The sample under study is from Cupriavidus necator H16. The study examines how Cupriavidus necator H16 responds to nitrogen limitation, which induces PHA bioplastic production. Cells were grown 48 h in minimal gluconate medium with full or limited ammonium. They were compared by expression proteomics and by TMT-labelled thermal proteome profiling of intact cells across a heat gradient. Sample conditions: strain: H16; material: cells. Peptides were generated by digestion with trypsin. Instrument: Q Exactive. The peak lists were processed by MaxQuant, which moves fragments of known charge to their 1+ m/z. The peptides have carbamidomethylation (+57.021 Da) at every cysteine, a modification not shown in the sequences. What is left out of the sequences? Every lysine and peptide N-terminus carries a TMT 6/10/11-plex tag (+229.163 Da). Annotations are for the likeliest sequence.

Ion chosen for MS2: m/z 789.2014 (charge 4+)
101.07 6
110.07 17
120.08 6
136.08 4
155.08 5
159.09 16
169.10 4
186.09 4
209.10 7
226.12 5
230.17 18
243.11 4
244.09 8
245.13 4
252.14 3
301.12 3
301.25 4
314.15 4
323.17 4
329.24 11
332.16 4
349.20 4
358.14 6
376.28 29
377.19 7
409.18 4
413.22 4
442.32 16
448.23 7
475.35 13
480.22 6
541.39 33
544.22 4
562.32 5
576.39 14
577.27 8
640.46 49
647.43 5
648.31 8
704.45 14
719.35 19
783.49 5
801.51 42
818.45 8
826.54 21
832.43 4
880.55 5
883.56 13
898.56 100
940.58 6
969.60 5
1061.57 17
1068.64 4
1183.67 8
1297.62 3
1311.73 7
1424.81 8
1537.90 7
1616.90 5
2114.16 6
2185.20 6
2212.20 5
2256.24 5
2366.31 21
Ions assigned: y1 +K at 376.28, y2 +V at 475.35, y3 +T at 576.39, y4 +A at 647.43, y5 +G at 704.45, y6 +P at 801.51, y7 +P at 898.56, y8 +A at 969.60, y15 at 1616.90, b1 +V at 329.24, b2 +L at 442.32, b3 +V at 541.39, b4 +V at 640.46, b5 +W at 826.54, b6 +G at 883.56, b7 +G at 940.58, b8 +Q at 1068.64, b9 +D at 1183.67, b10 +Q at 1311.73, b11 +I at 1424.81, b12 +I at 1537.90, b18 at 2114.16, b19 +A at 2185.20, b20 +A at 2256.24, y6-H2O at 783.49, y7-H2O at 880.55, a1 at 301.25, int(PG) at 155.08, int(PA) at 169.10, int(GQ) at 186.09, int(AH) at 209.10, int(PGA) at 226.12, int(GGQ) at 243.11, int(QD) at 244.09, int(PPG) at 252.14, int(GQD) at 301.12, int(APPG) at 323.17, int(GGQD) at 358.14, int(PAAH) at 377.19, int(AHAE) at 409.18, int(PAAHA) at 448.23, int(PAAHAE) at 577.27, immonium Q at 101.07, immonium H at 110.07, immonium W at 159.09, cleaved tag at 230.17
Assignment: VLVVWGGQDQIIPAAHAEAAPPGATVK (0.99)
Mods: only the fixed ones | Molecular formula: C139[13C]8H235N35[15N]2O39 | Precursor mass error: +0.4 ppm | Intensity explained: 82% | Bonds covered: 21 of 26 | Protein's organism: Cupriavidus necator | Measured neutral mass: 3152.776 Da